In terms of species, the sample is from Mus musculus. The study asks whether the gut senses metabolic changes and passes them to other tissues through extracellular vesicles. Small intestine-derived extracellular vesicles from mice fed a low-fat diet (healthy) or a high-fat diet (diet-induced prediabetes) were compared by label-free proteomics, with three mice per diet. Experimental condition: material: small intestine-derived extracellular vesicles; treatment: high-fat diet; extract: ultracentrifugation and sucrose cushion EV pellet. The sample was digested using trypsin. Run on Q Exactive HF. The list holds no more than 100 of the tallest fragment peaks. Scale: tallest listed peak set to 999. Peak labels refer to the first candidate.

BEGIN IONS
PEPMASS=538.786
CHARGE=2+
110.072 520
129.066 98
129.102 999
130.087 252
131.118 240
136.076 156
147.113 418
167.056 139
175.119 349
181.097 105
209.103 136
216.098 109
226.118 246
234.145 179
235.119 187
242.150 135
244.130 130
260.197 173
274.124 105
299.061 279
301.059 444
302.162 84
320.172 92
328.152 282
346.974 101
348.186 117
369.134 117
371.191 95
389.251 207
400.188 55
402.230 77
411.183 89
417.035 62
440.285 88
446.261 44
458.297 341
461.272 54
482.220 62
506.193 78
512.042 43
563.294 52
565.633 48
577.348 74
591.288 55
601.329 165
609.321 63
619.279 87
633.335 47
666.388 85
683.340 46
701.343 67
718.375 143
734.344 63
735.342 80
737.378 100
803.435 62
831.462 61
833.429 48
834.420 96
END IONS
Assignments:
y1+: 147.113
y2+: 260.197
y4+: 458.297
y6+: 666.388
y7++: 402.230
b2+: 274.124
b3+: 411.183
b4+: 482.220
b5+: 619.279
y1-H2O+: 129.102
y1-NH3+: 130.087
y4-H2O+: 440.285
y5-H2O+: 577.348
b7-H2O++: 400.188
internal-C(cam)HA: 369.134
internal-C(cam)HAH: 506.193
H immonium: 110.072
Likeliest peptide: LC(cam)HAHPTLK - firm
Formula: C47H77N15O12S | Calculated mass: 1075.5597 Da | Protein match: Acyl-coenzyme A thioesterase 11 (Acot11, Q8VHQ9) | Protein's organism: Mus musculus | Observed mass: 1075.557 Da | Order not shown by the fragments: L1-C2, P6-T7